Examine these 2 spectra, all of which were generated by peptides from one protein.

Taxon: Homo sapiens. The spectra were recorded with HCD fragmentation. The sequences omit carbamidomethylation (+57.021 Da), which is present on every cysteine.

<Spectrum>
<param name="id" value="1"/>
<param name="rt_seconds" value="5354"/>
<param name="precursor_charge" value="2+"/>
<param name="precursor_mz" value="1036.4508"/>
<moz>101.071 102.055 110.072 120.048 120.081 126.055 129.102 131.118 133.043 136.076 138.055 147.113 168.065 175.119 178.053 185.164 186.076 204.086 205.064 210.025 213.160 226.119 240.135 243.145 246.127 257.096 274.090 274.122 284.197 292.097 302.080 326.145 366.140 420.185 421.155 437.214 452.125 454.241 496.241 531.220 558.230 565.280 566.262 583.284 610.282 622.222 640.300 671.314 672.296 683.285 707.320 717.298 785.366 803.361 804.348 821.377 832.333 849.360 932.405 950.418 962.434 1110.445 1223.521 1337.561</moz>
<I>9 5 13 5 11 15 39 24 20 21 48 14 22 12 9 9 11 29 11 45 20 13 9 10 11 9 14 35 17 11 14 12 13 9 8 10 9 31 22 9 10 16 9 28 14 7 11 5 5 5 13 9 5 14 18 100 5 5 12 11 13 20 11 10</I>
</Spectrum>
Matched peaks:
821.377: y7+
274.122: b2+
454.241: internal-PNNK
583.284: internal-PNNKE
496.241: y4+
136.076: Y immonium
1110.445: y9+
133.043: C(cam) immonium
804.348: y7-NH3+
610.282: y5+
803.361: y7-H2O+
962.434: b9+
932.405: y8-H2O+
326.145: internal-PNN
292.097: internal-M[Oxidation]GS
950.418: y8+
1223.521: y10+
246.127: a2+
640.300: internal-PNNKEG
1337.561: y11+
558.230: b6-CH4SO+
452.125: internal-CM[Oxidation]GS
717.298: b7-H2O+
421.155: b3+
622.222: b6+
832.333: b8-NH3+
849.360: b8+
102.055: E immonium
671.314: b7-CH4SO+
Best match: LCM[Oxidation]GSGLNLCEPNNKEGY (firm)

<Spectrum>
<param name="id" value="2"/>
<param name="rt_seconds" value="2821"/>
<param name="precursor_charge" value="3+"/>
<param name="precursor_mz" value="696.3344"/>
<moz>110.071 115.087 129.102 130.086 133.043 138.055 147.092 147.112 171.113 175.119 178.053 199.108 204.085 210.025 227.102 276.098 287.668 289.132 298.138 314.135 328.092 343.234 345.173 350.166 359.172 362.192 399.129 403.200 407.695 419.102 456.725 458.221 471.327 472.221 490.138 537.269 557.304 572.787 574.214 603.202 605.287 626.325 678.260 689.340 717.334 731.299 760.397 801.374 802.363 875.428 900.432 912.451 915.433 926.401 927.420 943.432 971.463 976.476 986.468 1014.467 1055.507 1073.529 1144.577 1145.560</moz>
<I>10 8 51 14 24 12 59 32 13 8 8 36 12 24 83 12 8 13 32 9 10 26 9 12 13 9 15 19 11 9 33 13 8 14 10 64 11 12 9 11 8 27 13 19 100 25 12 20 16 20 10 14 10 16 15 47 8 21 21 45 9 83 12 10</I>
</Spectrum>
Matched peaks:
717.334: b6+
227.102: internal-PE
1073.529: y9+
537.269: y9++
129.102: y1-H2O+
943.432: b8+
1014.467: b9+
199.108: internal-PT
147.112: y1+
298.138: internal-PEA
343.234: y3+
731.299: internal-PTDECK
133.043: C(cam) immonium
976.476: y8+
986.468: a9+
875.428: y7+
689.340: a6+
926.401: b8-NH3+
130.086: y1-NH3+
472.221: b8++
171.113: internal-PT-CO
359.172: b6++
289.132: internal-CK
572.787: y10++
350.166: b6-H2O++
1144.577: y10+
760.397: y6+
407.695: b7++
557.304: b5+
915.433: a8+
314.135: internal-PTD
1055.507: y9-H2O+
471.327: y4+
Best match: LREGTCPEAPTDECKPVK (firm)

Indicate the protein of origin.
Serotransferrin (TF, P02787).

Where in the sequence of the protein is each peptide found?
LREGTCPEAPTDECKPVK (345-362), LCMGSGLNLCEPNNKEGY (516-533).

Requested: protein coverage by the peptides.
A total of 36 of 698 residues (5%).